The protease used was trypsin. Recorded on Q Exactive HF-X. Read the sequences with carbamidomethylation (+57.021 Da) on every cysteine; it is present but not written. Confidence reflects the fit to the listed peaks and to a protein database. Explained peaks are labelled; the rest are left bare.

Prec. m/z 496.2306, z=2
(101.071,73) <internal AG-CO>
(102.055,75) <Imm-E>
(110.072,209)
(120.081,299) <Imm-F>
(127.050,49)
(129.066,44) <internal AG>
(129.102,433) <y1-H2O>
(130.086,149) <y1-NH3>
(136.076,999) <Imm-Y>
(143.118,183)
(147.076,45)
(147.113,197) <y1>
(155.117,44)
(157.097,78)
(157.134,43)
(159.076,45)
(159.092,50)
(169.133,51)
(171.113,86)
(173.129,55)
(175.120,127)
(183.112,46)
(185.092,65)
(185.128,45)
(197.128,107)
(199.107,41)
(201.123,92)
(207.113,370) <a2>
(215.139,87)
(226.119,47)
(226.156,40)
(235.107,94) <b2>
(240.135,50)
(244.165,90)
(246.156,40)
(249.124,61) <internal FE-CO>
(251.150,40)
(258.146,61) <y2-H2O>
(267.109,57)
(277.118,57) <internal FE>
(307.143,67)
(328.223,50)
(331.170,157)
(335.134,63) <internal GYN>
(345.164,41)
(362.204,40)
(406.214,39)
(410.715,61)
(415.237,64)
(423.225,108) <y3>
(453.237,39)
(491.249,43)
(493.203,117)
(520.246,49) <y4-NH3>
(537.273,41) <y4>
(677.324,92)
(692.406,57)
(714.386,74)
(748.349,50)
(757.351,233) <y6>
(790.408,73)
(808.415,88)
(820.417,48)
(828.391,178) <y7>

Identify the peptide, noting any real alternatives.
1. YAGYNFEK - very high, 99%

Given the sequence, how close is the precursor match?
Taking 496.2296 as the calculated m/z, the error equals +2.0 ppm.